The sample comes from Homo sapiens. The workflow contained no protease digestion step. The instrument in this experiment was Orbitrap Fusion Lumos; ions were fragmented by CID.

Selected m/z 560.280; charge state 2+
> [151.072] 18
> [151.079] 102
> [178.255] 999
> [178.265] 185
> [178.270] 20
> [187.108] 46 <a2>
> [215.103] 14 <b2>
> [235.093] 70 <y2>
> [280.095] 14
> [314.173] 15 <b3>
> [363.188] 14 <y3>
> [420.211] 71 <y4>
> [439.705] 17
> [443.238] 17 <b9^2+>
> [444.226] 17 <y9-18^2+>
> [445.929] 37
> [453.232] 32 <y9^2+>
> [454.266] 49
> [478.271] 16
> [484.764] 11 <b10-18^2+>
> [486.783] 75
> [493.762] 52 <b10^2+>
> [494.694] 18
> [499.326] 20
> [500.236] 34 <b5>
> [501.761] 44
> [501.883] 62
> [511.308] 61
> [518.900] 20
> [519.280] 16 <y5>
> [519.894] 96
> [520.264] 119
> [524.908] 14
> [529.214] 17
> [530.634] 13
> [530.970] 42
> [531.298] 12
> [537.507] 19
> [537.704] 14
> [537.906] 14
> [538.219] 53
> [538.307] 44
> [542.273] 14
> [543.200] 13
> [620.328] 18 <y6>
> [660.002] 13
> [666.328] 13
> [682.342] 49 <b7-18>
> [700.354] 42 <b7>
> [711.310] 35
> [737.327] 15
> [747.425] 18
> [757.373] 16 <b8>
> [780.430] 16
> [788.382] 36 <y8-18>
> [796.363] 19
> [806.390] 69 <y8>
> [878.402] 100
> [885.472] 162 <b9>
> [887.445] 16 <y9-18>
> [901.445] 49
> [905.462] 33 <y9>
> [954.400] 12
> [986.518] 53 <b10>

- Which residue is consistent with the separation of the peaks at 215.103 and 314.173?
  The interval measures 99.070 and matches valine (V), residue mass 99.068.

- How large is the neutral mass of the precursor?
  1118.545 Da, i.e. (m/z − 1.00728) × 2.

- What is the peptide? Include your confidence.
  DVVGETVGKTD (0.99)

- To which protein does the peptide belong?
  Microtubule-associated protein 4 (MAP4, P27816), residues 36 to 46.

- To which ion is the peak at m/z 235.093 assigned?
  m/z 235.093 is identified as y2, representing the last 2 residues (TD), charge 1+.

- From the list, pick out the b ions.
  b2, b3, b5, b7, b8, b9 and b10.

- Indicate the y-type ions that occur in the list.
  y2, y3, y4, y5, y6, y8 and y9.